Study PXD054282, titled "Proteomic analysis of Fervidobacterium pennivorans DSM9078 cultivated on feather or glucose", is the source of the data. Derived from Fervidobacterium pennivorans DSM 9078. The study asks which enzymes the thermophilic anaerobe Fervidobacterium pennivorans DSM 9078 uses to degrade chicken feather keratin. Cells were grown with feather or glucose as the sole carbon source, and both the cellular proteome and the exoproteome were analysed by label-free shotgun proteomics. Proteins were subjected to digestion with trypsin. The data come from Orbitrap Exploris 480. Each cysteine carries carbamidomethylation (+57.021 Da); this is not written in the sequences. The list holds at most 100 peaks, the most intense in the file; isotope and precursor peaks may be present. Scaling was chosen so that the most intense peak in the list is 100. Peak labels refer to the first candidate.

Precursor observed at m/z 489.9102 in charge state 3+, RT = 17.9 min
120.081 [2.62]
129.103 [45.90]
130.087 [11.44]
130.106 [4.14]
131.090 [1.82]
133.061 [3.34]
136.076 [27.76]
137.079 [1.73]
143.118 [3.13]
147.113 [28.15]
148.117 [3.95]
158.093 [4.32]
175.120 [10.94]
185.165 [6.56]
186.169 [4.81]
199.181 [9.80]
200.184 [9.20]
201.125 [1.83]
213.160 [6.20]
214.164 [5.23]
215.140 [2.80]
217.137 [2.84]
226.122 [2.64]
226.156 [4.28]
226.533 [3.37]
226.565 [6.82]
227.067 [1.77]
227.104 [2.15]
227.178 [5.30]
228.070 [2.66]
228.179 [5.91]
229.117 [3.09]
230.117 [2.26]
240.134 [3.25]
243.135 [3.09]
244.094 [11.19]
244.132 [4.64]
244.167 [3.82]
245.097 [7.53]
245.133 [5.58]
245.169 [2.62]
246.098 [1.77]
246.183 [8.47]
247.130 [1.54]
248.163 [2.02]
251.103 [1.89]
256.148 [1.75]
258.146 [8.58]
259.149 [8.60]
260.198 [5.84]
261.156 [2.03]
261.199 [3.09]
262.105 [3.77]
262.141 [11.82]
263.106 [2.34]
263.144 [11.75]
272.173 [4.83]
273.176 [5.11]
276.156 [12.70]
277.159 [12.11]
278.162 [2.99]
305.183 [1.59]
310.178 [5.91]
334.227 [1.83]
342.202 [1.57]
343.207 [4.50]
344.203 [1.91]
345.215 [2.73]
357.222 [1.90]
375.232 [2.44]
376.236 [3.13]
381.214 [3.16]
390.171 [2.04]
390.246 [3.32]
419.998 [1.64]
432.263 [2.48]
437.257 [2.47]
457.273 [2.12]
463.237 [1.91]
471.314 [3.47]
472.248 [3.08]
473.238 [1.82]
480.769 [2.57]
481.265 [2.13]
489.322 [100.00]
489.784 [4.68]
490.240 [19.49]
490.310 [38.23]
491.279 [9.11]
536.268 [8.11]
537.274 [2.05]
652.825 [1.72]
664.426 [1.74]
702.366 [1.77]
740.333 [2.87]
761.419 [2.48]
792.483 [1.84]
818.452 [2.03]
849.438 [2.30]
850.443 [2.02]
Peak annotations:
147.11: y1 +K
310.18: y2 +Y
536.27: y4 +PE
761.42: y6 +PK
381.21: y6^2
652.83: y11^2
129.10: y1-H2O
130.09: y1-NH3
390.17: b3-NH3
251.10: a2
136.08: imm(Y)
130.11: y1-H2O iso1
131.09: y1-NH3 iso1
137.08: imm(Y) iso1
148.12: y1 iso1
537.27: y4 iso1
Match: YDKNGEPKPEYK
Confidence in the match: confident
Alternative assignments: -
Modifications: none
Elemental formula: C66H98N16O22
Share of listed intensity explained: 23%
Bond coverage: 5 of 11
Source protein: ABC-type dipeptide transport system, periplasmic component (Ferpe_0761, H9UBI5)
Observed mass: 1466.709 Da